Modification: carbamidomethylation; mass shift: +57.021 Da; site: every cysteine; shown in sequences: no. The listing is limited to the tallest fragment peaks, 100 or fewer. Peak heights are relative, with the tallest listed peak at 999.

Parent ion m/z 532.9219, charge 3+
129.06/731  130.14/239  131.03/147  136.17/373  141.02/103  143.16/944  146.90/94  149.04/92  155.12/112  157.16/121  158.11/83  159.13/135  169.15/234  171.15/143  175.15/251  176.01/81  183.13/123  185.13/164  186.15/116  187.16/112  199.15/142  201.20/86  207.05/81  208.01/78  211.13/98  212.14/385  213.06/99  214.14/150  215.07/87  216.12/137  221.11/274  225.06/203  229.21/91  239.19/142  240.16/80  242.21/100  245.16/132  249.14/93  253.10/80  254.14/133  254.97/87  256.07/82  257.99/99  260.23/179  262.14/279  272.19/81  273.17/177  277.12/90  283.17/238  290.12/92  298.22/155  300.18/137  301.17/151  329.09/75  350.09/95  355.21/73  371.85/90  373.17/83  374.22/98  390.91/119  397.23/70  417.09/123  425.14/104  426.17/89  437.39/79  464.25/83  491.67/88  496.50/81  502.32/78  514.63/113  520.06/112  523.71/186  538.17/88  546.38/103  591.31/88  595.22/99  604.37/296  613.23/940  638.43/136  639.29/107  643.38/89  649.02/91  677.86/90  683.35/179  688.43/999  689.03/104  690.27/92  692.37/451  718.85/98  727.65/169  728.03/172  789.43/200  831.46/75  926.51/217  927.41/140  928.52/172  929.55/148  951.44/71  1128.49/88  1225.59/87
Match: AAASAPSDHTPSLESR (99%)
Modifications: none
Precursor error: -6.3 ppm
Source protein: RRM domain-containing protein (AB1Y20_012878, A0AB34IJ44)
Precursor neutral mass: 1595.744 Da
Stretches of unproven order: S7-D8, L13-E14
Peaks accounted for:
mz,ion
175.15,y1
262.14,y2
253.10,y4 2+
591.31,y5
688.43,y6
789.43,y7
926.51,y8
1128.49,y10
1225.59,y11
613.23,y11 2+
649.02,y12 2+
692.37,y13 2+
728.03,y14 2+
143.16,b2
214.14,b3
301.17,b4
157.16,y1-H2O
245.16,y2-NH3
373.17,y3-H2O
374.22,y3-NH3
283.17,b4-H2O
355.21,b5-NH3
273.17,a4
927.41,y8 iso1

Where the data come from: The material is from Prymnesium parvum. The digestion used trypsin. Fragmentation was carried out by HCD, with Orbitrap Fusion as the instrument. Fragments were measured at unit resolution, so match them within 0.5 m/z.